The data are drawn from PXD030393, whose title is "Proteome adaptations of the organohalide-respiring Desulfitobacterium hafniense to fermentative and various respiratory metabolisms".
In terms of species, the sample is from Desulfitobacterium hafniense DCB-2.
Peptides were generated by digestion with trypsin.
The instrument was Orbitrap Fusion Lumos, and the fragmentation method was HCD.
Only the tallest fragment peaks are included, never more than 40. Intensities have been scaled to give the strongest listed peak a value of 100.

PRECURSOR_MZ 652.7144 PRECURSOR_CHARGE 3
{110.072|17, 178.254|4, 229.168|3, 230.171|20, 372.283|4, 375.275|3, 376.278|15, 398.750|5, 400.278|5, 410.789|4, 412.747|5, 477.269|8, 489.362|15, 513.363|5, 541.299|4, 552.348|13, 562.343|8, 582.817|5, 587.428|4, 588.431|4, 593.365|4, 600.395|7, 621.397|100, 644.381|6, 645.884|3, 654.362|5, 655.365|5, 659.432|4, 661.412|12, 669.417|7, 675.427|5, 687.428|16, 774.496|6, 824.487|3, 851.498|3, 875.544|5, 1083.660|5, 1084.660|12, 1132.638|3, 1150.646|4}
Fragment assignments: [(376.278, "y1"), (489.362, "y2"), (661.412, "y4"), (774.496, "y5"), (875.544, "y6"), (1132.638, "y8"), (400.278, "b2"), (513.363, "b3"), (600.395, "b4"), (687.428, "b5"), (824.487, "b6"), (412.747, "b6^2"), (477.269, "b7^2"), (541.299, "b8^2"), (644.381, "y4-NH3"), (669.417, "b5-H2O"), (582.817, "b9-H2O^2"), (372.283, "a2"), (659.432, "a5"), (110.072, "imm H"), (230.171, "tag ion")]
Possible sequences: {"[TMT6plex]-GLISSHEQTIGDLK[TMT6plex]": "99%"}
Modified residues: a TMT 6/10/11-plex tag on the N-terminus and a TMT 6/10/11-plex tag on K14
Chemical formula: C80[13C]8H148N20[15N]2O27
Bonds covered: 11 of 13
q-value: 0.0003
Organism: Desulfitobacterium hafniense
Residues the ladder does not order: G1-L2, G11-D12